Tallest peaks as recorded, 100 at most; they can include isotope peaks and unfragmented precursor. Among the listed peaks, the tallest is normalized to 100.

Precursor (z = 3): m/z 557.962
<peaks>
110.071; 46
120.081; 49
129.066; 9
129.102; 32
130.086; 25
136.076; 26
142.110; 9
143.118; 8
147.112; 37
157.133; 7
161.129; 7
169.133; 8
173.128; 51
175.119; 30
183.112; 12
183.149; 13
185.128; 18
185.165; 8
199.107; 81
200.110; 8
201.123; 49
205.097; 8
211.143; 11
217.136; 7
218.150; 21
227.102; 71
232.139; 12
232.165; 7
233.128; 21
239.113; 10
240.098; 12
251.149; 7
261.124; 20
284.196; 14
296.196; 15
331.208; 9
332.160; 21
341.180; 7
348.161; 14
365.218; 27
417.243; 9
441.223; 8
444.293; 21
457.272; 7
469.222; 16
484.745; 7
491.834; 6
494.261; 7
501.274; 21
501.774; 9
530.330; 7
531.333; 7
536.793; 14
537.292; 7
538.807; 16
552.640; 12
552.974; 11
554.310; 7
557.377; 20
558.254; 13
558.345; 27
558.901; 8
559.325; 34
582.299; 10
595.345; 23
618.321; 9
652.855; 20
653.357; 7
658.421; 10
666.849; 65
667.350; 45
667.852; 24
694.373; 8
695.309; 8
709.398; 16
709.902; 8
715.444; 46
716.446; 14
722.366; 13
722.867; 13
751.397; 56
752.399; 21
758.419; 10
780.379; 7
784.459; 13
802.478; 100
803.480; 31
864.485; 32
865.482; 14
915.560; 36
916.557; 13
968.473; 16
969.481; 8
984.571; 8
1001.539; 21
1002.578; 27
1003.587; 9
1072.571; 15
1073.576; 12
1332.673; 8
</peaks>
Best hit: IPEPYAHLGSLEFAK
Reliability: 0.99
Modifications: none
Explained intensity: 42%
Cleavages seen: 12 of 14
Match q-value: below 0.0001
Measured neutral mass: 1670.864 Da
Order not fixed by the main ion series: I1-P2, S10-L11
Peak annotations: 147.112 = y1, 218.150 = y2, 365.218 = y3, 183.112 = y3^2, 494.261 = y4, 694.373 = y6, 751.397 = y7, 864.485 = y8, 1001.539 = y9, 501.274 = y9^2, 1072.571 = y10, 536.793 = y10^2, 618.321 = y11^2, 666.849 = y12^2, 211.143 = b2, 129.102 = y1-H2O, 130.086 = y1-NH3, 201.123 = y2-NH3, 722.366 = y13-H2O^2, 183.149 = a2, 332.160 = internal-PYA, 469.222 = internal-PYAH, 558.254 = internal-PEPYA, 582.299 = internal-PYAHL, 695.309 = internal-PEPYAH, 110.071 = imm H, 120.081 = imm F, 136.076 = imm Y, 501.774 = y9^2 M+1, 537.292 = y10^2 M+1, 667.350 = y12^2 M+1, 667.852 = y12^2 M+2, 722.867 = y13-H2O^2 M+1, 752.399 = y7 M+1, 865.482 = y8 M+1, 1073.576 = y10 M+1

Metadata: Digested with trypsin. The peptide ions were fragmented by HCD; the mass spectrometer was Q Exactive.